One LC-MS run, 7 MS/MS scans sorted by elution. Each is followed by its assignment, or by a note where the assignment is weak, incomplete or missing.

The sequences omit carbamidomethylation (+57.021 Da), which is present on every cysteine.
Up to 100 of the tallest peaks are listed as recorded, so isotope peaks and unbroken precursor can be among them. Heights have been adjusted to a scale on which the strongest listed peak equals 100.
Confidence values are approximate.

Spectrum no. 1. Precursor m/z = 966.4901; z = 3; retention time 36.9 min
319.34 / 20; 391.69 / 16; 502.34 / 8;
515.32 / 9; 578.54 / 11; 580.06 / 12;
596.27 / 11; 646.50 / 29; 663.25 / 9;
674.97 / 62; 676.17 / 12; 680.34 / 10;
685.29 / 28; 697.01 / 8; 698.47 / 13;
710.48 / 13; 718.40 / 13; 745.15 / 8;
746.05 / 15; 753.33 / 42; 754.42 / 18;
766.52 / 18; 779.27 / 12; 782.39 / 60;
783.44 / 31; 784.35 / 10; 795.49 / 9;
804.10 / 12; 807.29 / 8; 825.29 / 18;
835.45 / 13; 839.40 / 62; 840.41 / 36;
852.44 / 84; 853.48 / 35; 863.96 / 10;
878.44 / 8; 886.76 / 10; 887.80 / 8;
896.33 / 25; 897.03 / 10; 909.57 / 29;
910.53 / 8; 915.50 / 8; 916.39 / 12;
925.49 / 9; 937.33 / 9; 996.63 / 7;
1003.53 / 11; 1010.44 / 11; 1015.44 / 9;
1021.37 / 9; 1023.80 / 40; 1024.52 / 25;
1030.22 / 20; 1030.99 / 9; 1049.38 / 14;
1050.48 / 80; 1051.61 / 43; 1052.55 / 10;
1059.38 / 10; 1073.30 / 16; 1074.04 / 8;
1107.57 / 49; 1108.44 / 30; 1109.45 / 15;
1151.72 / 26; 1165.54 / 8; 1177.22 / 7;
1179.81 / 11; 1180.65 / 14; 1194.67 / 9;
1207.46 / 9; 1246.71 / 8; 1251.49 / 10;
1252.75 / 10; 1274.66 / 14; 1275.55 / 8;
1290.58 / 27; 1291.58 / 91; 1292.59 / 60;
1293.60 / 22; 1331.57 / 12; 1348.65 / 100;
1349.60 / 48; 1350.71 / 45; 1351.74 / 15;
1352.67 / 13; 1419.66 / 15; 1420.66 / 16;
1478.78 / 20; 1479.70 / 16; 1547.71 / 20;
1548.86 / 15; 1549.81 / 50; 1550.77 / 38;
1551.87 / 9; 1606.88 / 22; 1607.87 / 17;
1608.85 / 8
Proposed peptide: GPKGENGIVGPTGSVGAAGPSGPNGPP[Oxidation]GPVGSR (prob. 70%)
Precursor neutral mass: 2896.448 Da
Fragment ions: 515.32 y5, 685.29 y7, 782.39 y8, 391.69 y8^2+, 839.40 y9, 1050.48 y11, 1194.67 y13, 1291.58 y14, 646.50 y14^2+, 1348.65 y15, 674.97 y15^2+, 1419.66 y16, 710.48 y16^2+, 746.05 y17^2+, 1547.71 y18, 1023.80 y24^2+, 1073.30 y25^2+, 1420.66 y32^2+, 753.33 b8, 1478.78 b17, 1549.81 b18, 1606.88 b19, 804.10 b19^2+, 1030.22 b24^2+, 1290.58 b30^2+, 1331.57 y15-NH3, 835.45 b9-NH3, 766.52 b18-H2O^2+, 852.44 b9 or b20^2+, 896.33 y21^2+ or b21^2+, 915.50 b22-H2O^2+ or y31^3+, 1107.57 y12 or b12, 754.42 b8 isotope, 783.44 y8 isotope, 840.41 y9 isotope, 1051.61 y11 isotope, 1292.59 y14 isotope, 1349.60 y15 isotope, 1479.70 b17 isotope, 1548.86 y18 isotope, 1550.77 b18 isotope, 1607.87 b19 isotope

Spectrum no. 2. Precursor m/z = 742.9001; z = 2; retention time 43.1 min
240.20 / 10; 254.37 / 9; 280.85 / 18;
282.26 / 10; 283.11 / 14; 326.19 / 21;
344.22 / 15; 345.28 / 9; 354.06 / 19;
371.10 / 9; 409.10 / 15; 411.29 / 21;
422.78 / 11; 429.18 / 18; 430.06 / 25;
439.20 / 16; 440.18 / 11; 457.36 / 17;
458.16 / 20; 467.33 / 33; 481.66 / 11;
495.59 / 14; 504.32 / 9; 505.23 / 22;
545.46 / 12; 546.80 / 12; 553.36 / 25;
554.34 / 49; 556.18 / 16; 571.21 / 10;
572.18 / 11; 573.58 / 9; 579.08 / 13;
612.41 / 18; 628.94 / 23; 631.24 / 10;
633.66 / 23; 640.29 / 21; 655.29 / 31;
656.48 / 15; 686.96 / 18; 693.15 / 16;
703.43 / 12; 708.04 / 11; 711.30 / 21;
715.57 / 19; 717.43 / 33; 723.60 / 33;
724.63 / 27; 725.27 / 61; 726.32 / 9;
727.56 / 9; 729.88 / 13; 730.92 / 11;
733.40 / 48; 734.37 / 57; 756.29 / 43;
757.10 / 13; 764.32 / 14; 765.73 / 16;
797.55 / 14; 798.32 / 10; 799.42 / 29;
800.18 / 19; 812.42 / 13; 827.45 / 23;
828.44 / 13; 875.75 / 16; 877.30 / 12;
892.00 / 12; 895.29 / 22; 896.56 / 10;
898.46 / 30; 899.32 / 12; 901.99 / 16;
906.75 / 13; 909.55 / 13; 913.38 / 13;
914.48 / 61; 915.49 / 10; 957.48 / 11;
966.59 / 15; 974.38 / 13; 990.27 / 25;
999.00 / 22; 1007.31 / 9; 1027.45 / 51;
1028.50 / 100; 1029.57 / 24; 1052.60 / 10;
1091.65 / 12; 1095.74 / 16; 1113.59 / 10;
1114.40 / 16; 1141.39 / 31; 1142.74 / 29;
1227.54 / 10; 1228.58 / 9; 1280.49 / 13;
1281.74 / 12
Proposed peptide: ETLLNSATTSLNSK[Label:13C(6)] (prob. 99%)
Molecular formula: C55[13C]6H107N17O25
Taxon: Mus musculus
Precursor neutral mass: 1483.786 Da
Residues the ladder does not order: E1-L3, S13-K14
Fragment ions: 240.20 y2, 354.06 y3, 467.33 y4, 554.34 y5, 655.29 y6, 756.29 y7, 827.45 y8, 914.48 y9, 1028.50 y10, 344.22 b3, 457.36 b4, 571.21 b5, 326.19 b3-H2O, 439.20 b4-H2O, 553.36 b5-H2O, 640.29 b6-H2O, 812.42 b8-H2O, 1113.59 b11-H2O, 733.40 prec-H2O^2+, 656.48 y6 isotope, 757.10 y7 isotope, 828.44 y8 isotope, 915.49 y9 isotope, 1029.57 y10 isotope

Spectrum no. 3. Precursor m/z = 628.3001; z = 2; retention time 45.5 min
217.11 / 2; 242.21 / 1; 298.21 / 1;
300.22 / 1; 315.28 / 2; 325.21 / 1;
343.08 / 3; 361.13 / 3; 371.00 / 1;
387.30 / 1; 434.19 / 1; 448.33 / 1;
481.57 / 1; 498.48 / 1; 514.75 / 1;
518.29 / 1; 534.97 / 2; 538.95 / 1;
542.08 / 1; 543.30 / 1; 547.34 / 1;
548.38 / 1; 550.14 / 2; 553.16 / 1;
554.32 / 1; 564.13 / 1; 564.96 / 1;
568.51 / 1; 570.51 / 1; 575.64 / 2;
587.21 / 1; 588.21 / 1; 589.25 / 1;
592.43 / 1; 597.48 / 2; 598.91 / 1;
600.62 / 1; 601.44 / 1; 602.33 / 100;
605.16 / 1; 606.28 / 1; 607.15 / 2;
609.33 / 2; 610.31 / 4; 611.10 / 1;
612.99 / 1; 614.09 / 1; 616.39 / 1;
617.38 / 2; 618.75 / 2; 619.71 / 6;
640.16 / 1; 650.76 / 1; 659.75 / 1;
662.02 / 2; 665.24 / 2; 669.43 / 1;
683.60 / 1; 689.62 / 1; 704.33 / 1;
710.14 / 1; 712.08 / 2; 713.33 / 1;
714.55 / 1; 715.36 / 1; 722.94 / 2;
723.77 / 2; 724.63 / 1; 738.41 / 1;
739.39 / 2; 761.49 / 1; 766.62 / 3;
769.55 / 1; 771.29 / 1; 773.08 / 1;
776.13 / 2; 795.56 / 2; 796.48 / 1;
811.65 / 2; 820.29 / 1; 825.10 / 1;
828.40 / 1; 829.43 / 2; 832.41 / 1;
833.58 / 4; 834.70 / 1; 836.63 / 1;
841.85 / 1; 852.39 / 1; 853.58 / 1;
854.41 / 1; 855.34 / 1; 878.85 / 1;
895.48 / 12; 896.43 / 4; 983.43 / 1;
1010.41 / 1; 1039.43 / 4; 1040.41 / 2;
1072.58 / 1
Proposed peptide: unknown
Precursor neutral mass: 1254.586 Da

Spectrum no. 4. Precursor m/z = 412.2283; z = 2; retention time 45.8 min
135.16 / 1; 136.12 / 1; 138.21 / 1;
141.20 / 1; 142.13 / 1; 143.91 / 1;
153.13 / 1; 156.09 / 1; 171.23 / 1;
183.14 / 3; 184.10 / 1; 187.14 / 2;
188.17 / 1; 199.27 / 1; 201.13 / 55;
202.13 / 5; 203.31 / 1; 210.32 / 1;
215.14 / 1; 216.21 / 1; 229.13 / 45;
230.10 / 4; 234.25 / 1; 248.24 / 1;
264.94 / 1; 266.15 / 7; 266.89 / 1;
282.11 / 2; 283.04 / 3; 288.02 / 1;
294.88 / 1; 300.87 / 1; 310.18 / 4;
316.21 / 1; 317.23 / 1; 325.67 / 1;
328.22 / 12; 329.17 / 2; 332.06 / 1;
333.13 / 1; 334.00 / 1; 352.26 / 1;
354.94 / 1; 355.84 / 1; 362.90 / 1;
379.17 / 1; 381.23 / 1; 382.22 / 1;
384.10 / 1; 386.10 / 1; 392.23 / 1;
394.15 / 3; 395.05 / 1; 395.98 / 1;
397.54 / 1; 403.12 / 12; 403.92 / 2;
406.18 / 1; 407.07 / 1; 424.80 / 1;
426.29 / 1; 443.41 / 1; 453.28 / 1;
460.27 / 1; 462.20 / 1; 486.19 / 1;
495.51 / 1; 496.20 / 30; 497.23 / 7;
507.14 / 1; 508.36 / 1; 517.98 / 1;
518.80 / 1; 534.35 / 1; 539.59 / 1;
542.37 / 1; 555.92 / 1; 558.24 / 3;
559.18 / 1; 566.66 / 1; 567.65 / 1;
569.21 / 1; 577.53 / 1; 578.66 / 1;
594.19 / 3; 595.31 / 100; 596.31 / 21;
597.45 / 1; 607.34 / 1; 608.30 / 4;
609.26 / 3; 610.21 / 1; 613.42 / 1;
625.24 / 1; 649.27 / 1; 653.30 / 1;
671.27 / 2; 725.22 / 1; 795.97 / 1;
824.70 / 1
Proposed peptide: DLVDDLK[Label:13C(6)] (prob. 99%)
Molecular formula: C29[13C]6H60N8O14
Taxon: Mus musculus
Precursor neutral mass: 822.442 Da
Residues the ladder does not order: D1-L2, L6-K7
Fragment ions: 266.15 y2, 496.20 y4, 595.31 y5, 229.13 b2, 328.22 b3, 558.24 b5, 310.18 b3-H2O, 201.13 a2, 403.12 prec-H2O^2+, 497.23 y4 isotope, 559.18 b5 isotope, 596.31 y5 isotope

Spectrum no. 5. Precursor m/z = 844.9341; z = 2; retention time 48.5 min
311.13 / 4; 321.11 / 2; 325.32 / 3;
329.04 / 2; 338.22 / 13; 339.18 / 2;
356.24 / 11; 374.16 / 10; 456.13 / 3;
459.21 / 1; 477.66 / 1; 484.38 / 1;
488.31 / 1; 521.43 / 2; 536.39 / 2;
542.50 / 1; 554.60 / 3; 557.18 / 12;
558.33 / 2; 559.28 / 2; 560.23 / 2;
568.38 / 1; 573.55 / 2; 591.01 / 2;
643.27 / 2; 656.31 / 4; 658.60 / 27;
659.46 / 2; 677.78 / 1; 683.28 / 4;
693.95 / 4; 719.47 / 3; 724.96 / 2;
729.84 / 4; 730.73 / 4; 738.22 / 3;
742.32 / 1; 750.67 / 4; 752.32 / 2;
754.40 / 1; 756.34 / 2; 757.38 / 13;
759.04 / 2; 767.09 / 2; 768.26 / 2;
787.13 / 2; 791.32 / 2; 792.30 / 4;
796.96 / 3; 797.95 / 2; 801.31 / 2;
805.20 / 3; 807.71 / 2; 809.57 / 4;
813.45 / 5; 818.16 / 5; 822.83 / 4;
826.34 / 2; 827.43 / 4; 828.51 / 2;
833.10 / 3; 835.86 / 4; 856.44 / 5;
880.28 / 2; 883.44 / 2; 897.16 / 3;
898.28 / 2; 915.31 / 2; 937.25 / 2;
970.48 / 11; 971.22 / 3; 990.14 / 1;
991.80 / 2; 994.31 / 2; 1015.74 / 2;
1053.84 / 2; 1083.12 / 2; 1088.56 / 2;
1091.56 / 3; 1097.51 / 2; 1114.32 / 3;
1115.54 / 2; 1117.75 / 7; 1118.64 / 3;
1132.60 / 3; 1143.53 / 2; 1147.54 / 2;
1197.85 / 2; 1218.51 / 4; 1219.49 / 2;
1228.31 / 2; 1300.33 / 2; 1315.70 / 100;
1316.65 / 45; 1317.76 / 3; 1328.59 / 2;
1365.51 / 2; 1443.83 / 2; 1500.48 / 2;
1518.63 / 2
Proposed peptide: STGGAPTFNVTVTMTAK[Label:13C(6)] (prob. 99%)
Molecular formula: C66[13C]6H119N19O25S
Taxon: Mus musculus
Precursor neutral mass: 1687.854 Da
Residues the ladder does not order: S1-G4, T7-F8, T15-K17
Fragment ions: 325.32 y3, 456.13 y4, 557.18 y5, 656.31 y6, 757.38 y7, 856.44 y8, 970.48 y9, 1218.51 y11, 1315.70 y12, 658.60 y12^2+, 693.95 y13^2+, 374.16 b5, 1132.60 b12, 356.24 b5-H2O, 915.31 b10-NH3, 835.86 prec-H2O^2+, 558.33 y5 isotope, 1219.49 y11 isotope, 1316.65 y12 isotope

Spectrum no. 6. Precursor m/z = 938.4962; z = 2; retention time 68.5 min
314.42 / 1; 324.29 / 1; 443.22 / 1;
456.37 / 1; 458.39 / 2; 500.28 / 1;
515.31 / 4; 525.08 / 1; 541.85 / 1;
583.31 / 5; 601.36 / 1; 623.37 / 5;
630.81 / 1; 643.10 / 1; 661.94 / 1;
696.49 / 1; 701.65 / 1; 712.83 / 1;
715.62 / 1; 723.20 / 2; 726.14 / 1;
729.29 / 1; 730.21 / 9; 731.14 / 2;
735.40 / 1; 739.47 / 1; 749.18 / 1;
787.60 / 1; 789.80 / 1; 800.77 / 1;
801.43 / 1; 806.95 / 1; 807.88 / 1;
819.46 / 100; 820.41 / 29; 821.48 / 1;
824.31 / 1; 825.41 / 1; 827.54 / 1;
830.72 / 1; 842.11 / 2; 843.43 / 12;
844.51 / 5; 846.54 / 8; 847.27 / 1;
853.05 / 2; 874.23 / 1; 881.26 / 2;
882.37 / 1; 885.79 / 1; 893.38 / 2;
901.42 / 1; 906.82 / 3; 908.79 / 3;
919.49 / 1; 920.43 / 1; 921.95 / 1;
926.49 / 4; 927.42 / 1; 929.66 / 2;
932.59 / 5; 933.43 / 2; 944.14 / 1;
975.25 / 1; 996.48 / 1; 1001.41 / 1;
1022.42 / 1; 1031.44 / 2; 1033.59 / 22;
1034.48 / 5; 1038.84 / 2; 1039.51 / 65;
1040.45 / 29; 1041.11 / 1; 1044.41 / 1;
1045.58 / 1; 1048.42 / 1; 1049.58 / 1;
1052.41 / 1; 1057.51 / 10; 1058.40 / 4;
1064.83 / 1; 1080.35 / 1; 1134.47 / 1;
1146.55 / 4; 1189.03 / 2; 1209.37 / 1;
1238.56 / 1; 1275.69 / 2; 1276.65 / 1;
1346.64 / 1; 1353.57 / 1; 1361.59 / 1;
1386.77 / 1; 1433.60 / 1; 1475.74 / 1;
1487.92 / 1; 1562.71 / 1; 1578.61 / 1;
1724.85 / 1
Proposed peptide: [Carbamyl]-AVTQSAEITIPVTFEAR (prob. 85%)
Molecular formula: C82H134N22O28
Taxon: Mus musculus
Precursor neutral mass: 1874.978 Da
Residues the ladder does not order: A1-A6, P11-V12, T13-R17
Fragment ions: 623.37 y5, 819.46 y7, 932.59 y8, 1033.59 y9, 1146.55 y10, 1275.69 y11, 730.21 b7, 843.43 b8, 1057.51 b10, 583.31 b6-H2O, 926.49 b9-H2O, 1039.51 b10-H2O, 929.66 prec-H2O^2+, 731.14 b7 isotope, 820.41 y7 isotope, 844.51 b8 isotope, 933.43 y8 isotope, 1034.48 y9 isotope, 1040.45 b10-H2O isotope, 1058.40 b10 isotope, 1276.65 y11 isotope

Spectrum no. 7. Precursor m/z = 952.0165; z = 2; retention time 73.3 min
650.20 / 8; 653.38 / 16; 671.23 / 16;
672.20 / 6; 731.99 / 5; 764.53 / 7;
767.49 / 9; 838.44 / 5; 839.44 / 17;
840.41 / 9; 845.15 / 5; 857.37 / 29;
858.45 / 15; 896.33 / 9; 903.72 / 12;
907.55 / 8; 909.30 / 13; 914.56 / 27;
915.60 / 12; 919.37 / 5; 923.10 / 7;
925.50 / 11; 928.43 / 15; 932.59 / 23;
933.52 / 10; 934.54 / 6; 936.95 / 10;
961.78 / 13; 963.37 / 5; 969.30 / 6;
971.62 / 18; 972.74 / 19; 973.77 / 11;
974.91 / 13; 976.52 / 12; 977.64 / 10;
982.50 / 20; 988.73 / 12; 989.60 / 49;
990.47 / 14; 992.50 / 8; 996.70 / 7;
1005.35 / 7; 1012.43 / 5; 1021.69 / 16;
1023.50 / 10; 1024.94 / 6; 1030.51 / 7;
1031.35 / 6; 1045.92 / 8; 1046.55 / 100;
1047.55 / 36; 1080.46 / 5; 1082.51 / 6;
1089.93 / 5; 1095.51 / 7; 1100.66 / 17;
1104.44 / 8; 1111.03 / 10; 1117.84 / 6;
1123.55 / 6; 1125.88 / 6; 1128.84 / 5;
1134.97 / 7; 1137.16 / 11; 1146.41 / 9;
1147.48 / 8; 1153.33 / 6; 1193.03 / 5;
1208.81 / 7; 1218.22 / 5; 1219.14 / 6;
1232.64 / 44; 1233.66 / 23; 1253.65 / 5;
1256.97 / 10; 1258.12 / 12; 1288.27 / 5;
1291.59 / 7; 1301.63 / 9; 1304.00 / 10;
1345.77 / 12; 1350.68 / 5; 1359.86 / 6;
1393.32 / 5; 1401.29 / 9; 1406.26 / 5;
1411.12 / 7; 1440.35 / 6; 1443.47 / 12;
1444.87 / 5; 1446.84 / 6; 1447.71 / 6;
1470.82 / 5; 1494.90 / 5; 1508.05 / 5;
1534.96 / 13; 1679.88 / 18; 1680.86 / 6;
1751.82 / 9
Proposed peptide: DVLETLWGGPANLEAIAK[Label:13C(6)] (prob. 99%)
Molecular formula: C80[13C]6H137N21O27
Taxon: Mus musculus
Precursor neutral mass: 1902.018 Da
Residues the ladder does not order: D1-V2, L3-E4, P10-A11, L13-I16, A17-K18
Fragment ions: 764.53 y7, 932.59 y9, 989.60 y10, 1046.55 y11, 1232.64 y12, 1345.77 y13, 1446.84 y14, 845.15 y16^2+, 671.23 b6, 857.37 b7, 914.56 b8, 1253.65 b12, 1679.88 b16, 653.38 b6-H2O, 839.44 b7-H2O, 896.33 b8-H2O, 971.62 b9 or y10-H2O, 672.20 b6 isotope, 840.41 b7-H2O isotope, 858.45 b7 isotope, 915.60 b8 isotope, 933.52 y9 isotope, 990.47 y10 isotope, 1047.55 y11 isotope, 1233.66 y12 isotope, 1680.86 b16 isotope

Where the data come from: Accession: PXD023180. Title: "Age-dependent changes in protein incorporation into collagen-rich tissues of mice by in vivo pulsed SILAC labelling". This one is from Mus musculus. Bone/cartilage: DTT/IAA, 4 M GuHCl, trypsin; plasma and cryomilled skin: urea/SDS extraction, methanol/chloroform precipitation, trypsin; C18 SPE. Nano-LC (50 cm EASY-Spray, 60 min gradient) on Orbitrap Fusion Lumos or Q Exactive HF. Recorded for this sample: treatment: pulsed SILAC heavy lysine diet. Protease for the digest: trypsin. The data were collected using CID fragmentation. Fragment masses are of low resolution, good to about 0.5 m/z.